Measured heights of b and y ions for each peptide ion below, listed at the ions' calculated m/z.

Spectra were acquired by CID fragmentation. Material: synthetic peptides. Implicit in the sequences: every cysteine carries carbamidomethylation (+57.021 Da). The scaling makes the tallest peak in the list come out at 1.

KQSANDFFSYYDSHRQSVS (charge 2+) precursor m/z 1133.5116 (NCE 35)
415.230		0.01 (b4);
420.209		0.01 (y4);
513.238		0.02 (b9++);
529.273		0.04 (b5);
576.310		0.14 (y5);
644.300		0.35 (b6);
664.797		0.02 (y11++);
676.301		0.02 (b11++);
713.369		0.13 (y6);
733.815		0.01 (b12++);
738.331		0.04 (y12++);
777.331		0.02 (b13++);
791.368		0.06 (b7);
800.401		1.00 (y7);
811.865		0.05 (y13++);
845.860		0.02 (b14++);
869.379		0.03 (y14++);
915.428		0.31 (y8);
923.911		0.03 (b15++);
926.400		0.04 (y15++);
938.437		0.11 (b8);
961.919		0.03 (y16++);
987.940		0.05 (b16++);
1025.469		0.10 (b9);
1031.456		0.04 (b17++);
1069.464		0.15 (y18++);
1078.491		0.35 (y9);
1080.990		0.14 (b18++);
1188.532		0.08 (b10);
1241.555		0.15 (y10);
1328.587		0.28 (y11);
1351.595		0.06 (b11);
1466.622		0.30 (b12);
1475.655		0.12 (y12);
1553.654		0.02 (b13);
1622.723		0.25 (y13);
1690.713		0.02 (b14);
1737.750		0.02 (y14);
1851.793		0.02 (y15)

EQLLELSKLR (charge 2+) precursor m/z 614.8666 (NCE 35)
258.108		0.20 (b2);
288.203		0.13 (y2);
371.193		0.20 (b3);
416.298		0.13 (y3);
429.774		0.13 (y7++);
484.277		0.07 (b4);
486.316		0.60 (y8++);
503.330		0.53 (y4);
550.345		0.20 (y9++);
745.457		1.00 (y6);
858.541		0.73 (y7);
971.625		0.47 (y8)

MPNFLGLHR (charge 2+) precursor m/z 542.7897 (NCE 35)
175.119		0.06 (y1);
229.101		0.04 (b2);
298.187		0.01 (y5++);
312.178		0.08 (y2);
343.143		0.06 (b3);
371.722		0.01 (y6++);
425.262		0.08 (y3);
428.743		0.23 (y7++);
455.734		0.02 (b8++);
477.269		1.00 (y8++);
482.283		0.47 (y4);
490.212		0.15 (b4);
595.367		0.38 (y5);
603.296		0.10 (b5);
660.317		0.03 (b6);
742.436		0.23 (y6);
773.401		0.03 (b7);
856.479		0.26 (y7);
910.460		0.11 (b8);
953.532		0.15 (y8)

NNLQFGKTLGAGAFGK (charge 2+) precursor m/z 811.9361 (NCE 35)
229.093		0.03 (b2);
342.177		0.30 (b3);
351.203		0.20 (y3);
422.240		0.08 (y4);
452.238		0.02 (b8++);
470.236		0.10 (b4);
479.261		0.25 (y5);
503.788		0.02 (y11++);
550.298		0.15 (y6);
572.809		0.03 (b11++);
577.322		0.08 (y12++);
601.320		0.08 (b12++);
607.320		0.56 (y7);
617.304		0.15 (b5);
636.838		0.05 (b13++);
641.351		0.11 (y13++);
674.326		0.05 (b6);
697.893		0.54 (y14++);
710.373		0.03 (b14++);
720.404		0.30 (y8);
738.883		0.05 (b15++);
754.915		0.18 (y15++);
802.421		0.31 (b7);
821.452		0.44 (y9);
903.468		0.15 (b8);
949.547		0.20 (y10);
1006.568		0.97 (y11);
1016.552		0.18 (b9);
1073.574		0.05 (b10);
1144.611		0.11 (b11);
1153.636		1.00 (y12);
1201.632		0.03 (b12);
1272.670		0.16 (b13);
1281.695		0.38 (y13);
1394.779		0.07 (y14);
1419.738		0.13 (b14);
1476.759		0.05 (b15)

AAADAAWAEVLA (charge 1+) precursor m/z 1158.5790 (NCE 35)
657.299		0.06 (b7);
688.366		0.02 (y6);
728.336		0.07 (b8);
857.379		0.19 (b9);
956.447		0.92 (b10);
1069.531		1.00 (b11)

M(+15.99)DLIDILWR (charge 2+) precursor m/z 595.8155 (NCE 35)
175.119		0.03 (y1);
263.070		0.24 (b2);
294.187		0.03 (y4++);
361.198		0.36 (y2);
376.154		0.73 (b3);
408.242		0.02 (y6++);
474.282		0.40 (y3);
489.238		0.30 (b4);
587.366		0.36 (y4);
604.265		0.09 (b5);
702.393		1.00 (y5);
717.349		0.16 (b6);
815.477		0.82 (y6);
830.433		0.16 (b7);
928.561		0.20 (y7);
1016.512		0.07 (b8);
1043.588		0.03 (y8)